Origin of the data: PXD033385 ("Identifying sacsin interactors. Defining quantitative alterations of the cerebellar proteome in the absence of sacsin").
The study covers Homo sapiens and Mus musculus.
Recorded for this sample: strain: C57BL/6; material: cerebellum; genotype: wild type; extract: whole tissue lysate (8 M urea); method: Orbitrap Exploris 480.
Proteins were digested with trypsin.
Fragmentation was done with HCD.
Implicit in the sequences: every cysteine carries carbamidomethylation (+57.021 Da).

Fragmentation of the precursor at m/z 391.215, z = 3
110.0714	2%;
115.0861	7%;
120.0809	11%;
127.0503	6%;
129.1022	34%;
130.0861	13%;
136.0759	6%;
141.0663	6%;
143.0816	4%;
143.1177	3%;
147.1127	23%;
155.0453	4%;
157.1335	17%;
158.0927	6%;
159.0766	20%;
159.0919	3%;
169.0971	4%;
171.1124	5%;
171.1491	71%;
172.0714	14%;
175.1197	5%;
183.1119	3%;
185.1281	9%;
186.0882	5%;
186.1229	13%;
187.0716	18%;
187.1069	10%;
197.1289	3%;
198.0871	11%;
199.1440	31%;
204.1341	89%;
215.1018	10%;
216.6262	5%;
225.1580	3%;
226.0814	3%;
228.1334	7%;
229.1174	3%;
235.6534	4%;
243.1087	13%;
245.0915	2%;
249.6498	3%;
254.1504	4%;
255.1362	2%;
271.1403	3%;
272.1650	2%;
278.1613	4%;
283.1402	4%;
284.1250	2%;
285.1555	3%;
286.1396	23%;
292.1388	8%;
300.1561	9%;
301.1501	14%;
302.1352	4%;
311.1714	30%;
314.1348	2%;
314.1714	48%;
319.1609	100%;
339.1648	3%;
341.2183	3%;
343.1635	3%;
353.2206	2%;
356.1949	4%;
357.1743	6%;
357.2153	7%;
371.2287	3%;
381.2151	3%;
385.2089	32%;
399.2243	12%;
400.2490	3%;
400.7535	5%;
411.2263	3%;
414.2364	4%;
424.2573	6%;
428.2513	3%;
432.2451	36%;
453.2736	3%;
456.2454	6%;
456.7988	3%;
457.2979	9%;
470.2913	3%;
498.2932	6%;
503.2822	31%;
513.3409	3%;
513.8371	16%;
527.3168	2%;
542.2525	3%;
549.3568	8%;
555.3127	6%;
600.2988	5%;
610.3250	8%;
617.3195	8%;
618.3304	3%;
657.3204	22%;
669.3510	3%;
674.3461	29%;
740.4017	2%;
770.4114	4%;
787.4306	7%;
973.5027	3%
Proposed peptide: VVDALGNAIDGK (0.99)
Chemical formula: C50H86N14O18
Explained intensity: 76%
Bonds covered: 10 of 11
Order not fixed by the main ion series: none
Ions assigned:
y3	319.1609
y2	204.1341
a2	171.1491
b3	314.1714
y4	432.2451
y1-H2O	129.1022
b4	385.2089
y5	503.2822
b2	199.1440
y7	674.3461
y1	147.1127
internal-VDA	286.1396
y7-NH3	657.3204
internal-DA-CO	159.0766
internal-DA	187.0716
internal-AL-CO	157.1335
y3-H2O	301.1501
internal-GN	172.0714
y1-NH3	130.0861
internal-GNA	243.1087
y2-H2O	186.1229
internal-VDAL	399.2243
internal-VD	215.1018
y2-NH3	187.1069
internal-DAL	300.1561
internal-AL	185.1281
y6	617.3195
y8	787.4306
a4	357.2153
b5	498.2932
internal-DALG	357.1743
b6	555.3127
internal-NA-CO	158.0927
y6-NH3	600.2988
y4²⁺	216.6262
internal-NA	186.0882
internal-LG	171.1124
y3-NH3	302.1352
y4-H2O	414.2364
y8-NH3	770.4114
internal-ALGN	356.1949
internal-ID	229.1174
internal-LG-CO	143.1177
b7	669.3510
y10	973.5027
internal-LGN	285.1555
a6	527.3168